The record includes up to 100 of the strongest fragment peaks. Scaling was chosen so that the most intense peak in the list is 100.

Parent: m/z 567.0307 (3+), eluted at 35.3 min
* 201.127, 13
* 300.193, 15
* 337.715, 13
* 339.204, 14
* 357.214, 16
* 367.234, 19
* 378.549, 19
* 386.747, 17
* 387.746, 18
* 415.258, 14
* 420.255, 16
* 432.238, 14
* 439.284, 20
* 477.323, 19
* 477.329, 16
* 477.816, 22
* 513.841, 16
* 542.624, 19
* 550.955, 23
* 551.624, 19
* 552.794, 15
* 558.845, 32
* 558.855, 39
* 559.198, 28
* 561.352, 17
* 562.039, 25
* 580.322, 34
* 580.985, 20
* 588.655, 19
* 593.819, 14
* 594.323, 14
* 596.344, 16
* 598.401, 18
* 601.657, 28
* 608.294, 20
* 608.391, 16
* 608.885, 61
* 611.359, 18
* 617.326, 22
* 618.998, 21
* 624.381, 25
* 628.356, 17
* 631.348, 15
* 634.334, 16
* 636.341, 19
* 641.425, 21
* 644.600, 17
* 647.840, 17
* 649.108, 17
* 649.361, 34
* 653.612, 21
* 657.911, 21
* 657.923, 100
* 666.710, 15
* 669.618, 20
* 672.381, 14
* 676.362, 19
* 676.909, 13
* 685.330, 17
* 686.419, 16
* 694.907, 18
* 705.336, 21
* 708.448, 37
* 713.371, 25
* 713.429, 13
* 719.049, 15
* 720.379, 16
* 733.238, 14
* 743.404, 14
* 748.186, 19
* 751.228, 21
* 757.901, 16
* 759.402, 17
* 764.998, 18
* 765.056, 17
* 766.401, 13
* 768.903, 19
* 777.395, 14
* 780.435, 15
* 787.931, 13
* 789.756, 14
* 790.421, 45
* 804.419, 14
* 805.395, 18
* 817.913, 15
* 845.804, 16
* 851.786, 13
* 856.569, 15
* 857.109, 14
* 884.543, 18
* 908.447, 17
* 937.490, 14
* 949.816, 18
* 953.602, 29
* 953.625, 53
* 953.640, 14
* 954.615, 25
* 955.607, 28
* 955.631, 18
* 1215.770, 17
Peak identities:
  367.234 b4-H2O+
  477.323 y8++
  558.845 y9++
  561.352 precursor-NH3+++
  598.401 y5-NH3+
  608.391 y10++
  657.911 y11++
  708.448 y12++
  856.569 y7+
  953.625 y8+
  1215.770 y10+
Candidate: GLLTVVYPQLKLKAR, 90%
Molecular formula: C80H139N21O19
Calculated monoisotopic mass: 1698.0556 Da
Mass error: +8.6 ppm
Backbone bonds with an ion: 6 of 14
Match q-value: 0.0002
Protein's organism: Mus musculus

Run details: Derived from Mus musculus. Sample details: material: liver; extract: endogenous peptide extract. No protease was used to prepare these peptides. Run on timsTOF HT.